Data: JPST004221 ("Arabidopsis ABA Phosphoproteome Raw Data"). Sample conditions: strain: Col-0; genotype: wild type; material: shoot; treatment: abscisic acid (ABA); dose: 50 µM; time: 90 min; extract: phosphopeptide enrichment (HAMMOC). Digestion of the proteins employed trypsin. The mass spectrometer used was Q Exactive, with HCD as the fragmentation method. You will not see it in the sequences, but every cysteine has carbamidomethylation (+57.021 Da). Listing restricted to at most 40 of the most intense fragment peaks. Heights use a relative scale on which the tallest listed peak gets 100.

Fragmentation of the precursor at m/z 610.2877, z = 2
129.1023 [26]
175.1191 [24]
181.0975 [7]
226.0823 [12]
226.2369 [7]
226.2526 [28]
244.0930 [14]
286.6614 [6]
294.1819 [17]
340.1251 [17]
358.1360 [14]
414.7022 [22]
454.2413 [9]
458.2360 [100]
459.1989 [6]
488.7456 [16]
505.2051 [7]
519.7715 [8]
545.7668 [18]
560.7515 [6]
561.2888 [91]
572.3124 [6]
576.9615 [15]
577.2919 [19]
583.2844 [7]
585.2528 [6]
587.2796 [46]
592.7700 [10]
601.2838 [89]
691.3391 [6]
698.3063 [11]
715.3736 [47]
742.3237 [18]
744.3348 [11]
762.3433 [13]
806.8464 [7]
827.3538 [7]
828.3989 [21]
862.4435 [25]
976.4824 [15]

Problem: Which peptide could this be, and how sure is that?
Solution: ENNFKEPGER (firm, 99%)

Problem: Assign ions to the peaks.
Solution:
- 458.2360: y(4)
- 601.2838: precursor-H2O++
- 715.3736: y(6)
- 587.2796: y(5)
- 862.4435: y(7)
- 175.1191: y(1)
- 545.7668: y(9)++
- 340.1251: b(3)-H2O
- 488.7456: y(8)++
- 976.4824: y(8)
- 358.1360: b(3)
- 244.0930: b(2)
- 762.3433: b(6)
- 226.0823: b(2)-H2O
- 744.3348: b(6)-H2O
- 505.2051: b(4)

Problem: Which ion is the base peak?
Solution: Peak at m/z 458.2360, assigned y(4): the last 4 residues (PGER), charge 1+.

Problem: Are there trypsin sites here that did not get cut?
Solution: After K5; 1 in total.

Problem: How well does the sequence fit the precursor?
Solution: Calculation gives m/z 610.2887, hence an error of -1.7 ppm.